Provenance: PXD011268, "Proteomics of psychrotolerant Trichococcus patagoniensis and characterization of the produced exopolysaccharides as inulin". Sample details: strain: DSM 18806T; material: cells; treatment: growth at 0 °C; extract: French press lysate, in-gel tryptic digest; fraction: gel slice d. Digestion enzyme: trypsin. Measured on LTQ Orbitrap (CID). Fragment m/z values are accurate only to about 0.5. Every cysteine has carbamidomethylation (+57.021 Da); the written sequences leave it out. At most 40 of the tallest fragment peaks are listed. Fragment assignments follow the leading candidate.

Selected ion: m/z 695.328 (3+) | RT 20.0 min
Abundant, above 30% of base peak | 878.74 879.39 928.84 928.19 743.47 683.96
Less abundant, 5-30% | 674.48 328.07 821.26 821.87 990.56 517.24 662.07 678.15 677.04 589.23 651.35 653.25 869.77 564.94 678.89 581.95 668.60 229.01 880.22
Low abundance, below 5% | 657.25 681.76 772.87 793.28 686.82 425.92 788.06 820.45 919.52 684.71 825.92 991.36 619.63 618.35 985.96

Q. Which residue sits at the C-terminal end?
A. Residue: lysine (K).

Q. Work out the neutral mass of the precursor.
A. Neutral mass: 2082.962 Da; formula: (m/z − 1.00728) × 3.

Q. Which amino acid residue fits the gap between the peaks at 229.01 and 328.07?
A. Observed 99.06, residue mass 99.07, matched to valine (V).

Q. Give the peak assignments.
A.
m/z 229.01: b2
m/z 328.07: b3
m/z 517.24: y9^2 or b10-H2O^2
m/z 618.35: y11^2
m/z 662.07: y12^2
m/z 743.47: y13^2
m/z 821.87: y15^2
m/z 878.74: y16^2
m/z 928.84: y17^2

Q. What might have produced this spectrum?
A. NNVDGVYSSDPM[Oxidation]KDLNATK 99%

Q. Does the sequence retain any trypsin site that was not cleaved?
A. 1, C-terminal to K13.

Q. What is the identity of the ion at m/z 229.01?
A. m/z 229.01 is assigned as b2, that is, the first 2 residues (NN), charge 1+.

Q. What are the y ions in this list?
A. y11, y12, y13, y15, y16 and y17.

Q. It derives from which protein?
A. Uridylate kinase (pyrH, A0A2T5IKA7), residues 163 to 181.